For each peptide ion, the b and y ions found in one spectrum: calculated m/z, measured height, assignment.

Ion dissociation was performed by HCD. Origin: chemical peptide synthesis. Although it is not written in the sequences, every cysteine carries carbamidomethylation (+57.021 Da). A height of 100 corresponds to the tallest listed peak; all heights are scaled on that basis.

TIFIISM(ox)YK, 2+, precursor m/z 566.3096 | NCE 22
147.1128 , 1 <y1>
215.1390 , 59 <b2>
310.1761 , 2 <y2>
362.2074 , 22 <b3>
457.2115 , 3 <y3>
459.2437 , 25 <y7^2>
475.2915 , 9 <b4>
515.7857 , 1 <y8^2>
544.2436 , 17 <y4>
588.3755 , 3 <b5>
657.3276 , 36 <y5>
770.4117 , 23 <y6>
917.4801 , 100 <y7>

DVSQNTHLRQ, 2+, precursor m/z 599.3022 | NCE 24
147.0764 , 7 <y1>
215.1026 , 16 <b2>
302.1347 , 4 <b3>
303.1775 , 25 <y2>
384.7092 , 2 <y6^2>
416.2616 , 16 <y3>
430.1932 , 2 <b4>
448.7385 , 9 <y7^2>
492.2545 , 100 <y8^2>
526.2676 , 57 <b9^2>
541.7887 , 28 <y9^2>
544.2361 , 4 <b5>
553.3205 , 16 <y4>
645.2839 , 5 <b6>
654.3682 , 13 <y5>
768.4111 , 16 <y6>
782.3428 , 8 <b7>
895.4268 , 9 <b8>
896.4697 , 7 <y7>
983.5017 , 14 <y8>
1051.5280 , 4 <b9>

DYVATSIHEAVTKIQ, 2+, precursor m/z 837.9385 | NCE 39
147.0764 , 10 <y1>
260.1605 , 5 <y2>
279.0975 , 100 <b2>
378.1660 , 38 <b3>
388.2554 , 5 <y3>
449.2031 , 10 <b4>
463.2587 , 2 <y8^2>
489.3031 , 3 <y4>
550.2507 , 3 <b5>
659.4086 , 1 <y6>
887.4258 , 8 <b8>
925.5101 , 3 <y8>
1016.4683 , 12 <b9>
1087.5055 , 14 <b10>
1186.5739 , 6 <b11>

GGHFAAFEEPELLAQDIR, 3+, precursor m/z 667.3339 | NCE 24
175.1190 , 7 <y1>
252.1091 , 2 <b3>
288.2030 , 28 <y2>
301.6665 , 1 <y5^2>
358.2085 , 4 <y6^2>
399.1775 , 4 <b4>
403.2299 , 11 <y3>
409.1850 , 5 <b8^2>
414.7505 , 5 <y7^2>
470.2146 , 7 <b5>
473.7063 , 7 <b9^2>
522.2327 , 5 <b10^2>
527.7982 , 100 <y9^2>
531.2885 , 33 <y4>
541.2518 , 15 <b6>
586.7540 , 20 <b11^2>
592.3195 , 3 <y10^2>
602.3256 , 97 <y5>
643.2960 , 27 <b12^2>
688.3202 , 18 <b7>
699.8381 , 14 <b13^2>
715.4097 , 62 <y6>
735.3566 , 5 <b14^2>
817.3628 , 28 <b8>
828.4938 , 28 <y7>
946.4053 , 67 <b9>
957.5364 , 10 <y8>
1054.5891 , 37 <y9>
1172.5007 , 16 <b11>
1183.6317 , 1 <y10>
1285.5848 , 8 <b12>

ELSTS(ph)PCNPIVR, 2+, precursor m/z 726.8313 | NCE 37
175.1190 , 56 <y1>
243.1339 , 16 <b2>
274.1874 , 9 <y2>
428.2289 , 22 <y7^2>
484.3242 , 76 <y4>
598.3671 , 47 <y5>
758.3978 , 34 <y6>
855.4506 , 100 <y7>

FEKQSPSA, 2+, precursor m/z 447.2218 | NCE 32
177.0870 , 37 <y2>
274.1397 , 96 <y3>
277.1183 , 60 <b2>
310.6556 , 14 <b5^2>
359.1819 , 14 <b6^2>
361.1718 , 25 <y4>
402.6980 , 16 <b7^2>
533.2719 , 18 <b4>
617.3253 , 100 <y6>
620.3038 , 66 <b5>
746.3679 , 49 <y7>

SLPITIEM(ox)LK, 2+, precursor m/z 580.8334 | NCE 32
147.1128 , 3 <y1>
201.1234 , 12 <b2>
260.1969 , 2 <y2>
298.1761 , 4 <b3>
407.2323 , 6 <y3>
480.7754 , 73 <y8^2>
536.2748 , 11 <y4>
649.3589 , 14 <y5>
750.4066 , 100 <y6>
863.4907 , 20 <y7>
960.5435 , 23 <y8>

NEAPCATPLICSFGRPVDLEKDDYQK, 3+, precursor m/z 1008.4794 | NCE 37
147.1128 , 7 <y1>
244.0928 , 100 <b2>
275.1714 , 8 <y2>
315.1299 , 44 <b3>
438.2347 , 20 <y3>
553.2617 , 17 <y4>
668.2886 , 14 <y5>
796.3835 , 10 <y6>
855.4283 , 2 <y14^2>
898.9443 , 2 <y15^2>
925.4261 , 4 <y7>
978.9597 , 6 <y16^2>
1035.5017 , 5 <y17^2>
1038.5103 , 14 <y8>
1067.5190 , 4 <b10>
1092.0437 , 3 <y18^2>
1140.5701 , 31 <y19^2>
1153.5371 , 3 <y9>
1191.0939 , 7 <y20^2>
1226.6124 , 6 <y21^2>
1306.6278 , 5 <y22^2>
1349.6583 , 5 <y11>
1355.1542 , 7 <y23^2>
1562.7809 , 3 <y13>
1796.8813 , 4 <y15>
1956.9120 , 3 <y16>

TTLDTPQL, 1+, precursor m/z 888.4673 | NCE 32
203.1026 , 7 <b2>
260.1605 , 11 <y2>
357.2133 , 100 <y3>
431.2137 , 7 <b4>
458.2609 , 10 <y4>
532.2613 , 6 <b5>